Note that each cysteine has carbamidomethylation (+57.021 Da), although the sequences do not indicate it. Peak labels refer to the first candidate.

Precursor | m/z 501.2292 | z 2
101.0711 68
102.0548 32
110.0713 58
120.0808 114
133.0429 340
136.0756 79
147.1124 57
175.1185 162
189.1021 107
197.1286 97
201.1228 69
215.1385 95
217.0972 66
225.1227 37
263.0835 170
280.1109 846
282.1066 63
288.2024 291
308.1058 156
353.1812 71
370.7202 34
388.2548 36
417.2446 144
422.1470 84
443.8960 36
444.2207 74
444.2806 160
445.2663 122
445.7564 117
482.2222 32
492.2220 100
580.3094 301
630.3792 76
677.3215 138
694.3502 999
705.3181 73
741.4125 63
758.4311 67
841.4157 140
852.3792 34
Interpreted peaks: 102.0548: imm E; 120.0808: imm F; 133.0429: a1; 136.0756: imm Y; 175.1185: y1; 280.1109: a2; 288.2024: y2; 308.1058: b2; 417.2446: y3; 422.1470: b3; 492.2220: precursor-H2O++; 580.3094: y4; 677.3215: y5-NH3; 694.3502: y5; 841.4157: y6
Proposed peptide: CFNYEIR
Match probability: 0.99
PTMs: only the fixed ones; Calculated mass: 1000.4437 Da; Error: +0.2 ppm; Share of listed intensity explained: 68%; Bonds covered: 6 of 6; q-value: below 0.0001; Neutral mass: 1000.444 Da

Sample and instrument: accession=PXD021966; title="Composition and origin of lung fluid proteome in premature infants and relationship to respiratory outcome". Material from Homo sapiens was analysed. Sample conditions: material: tracheal aspirate; clinical group: intubated premature infant with lung injury. Proteolysis: trypsin. Spectra were acquired by HCD fragmentation; the instrument was Q Exactive.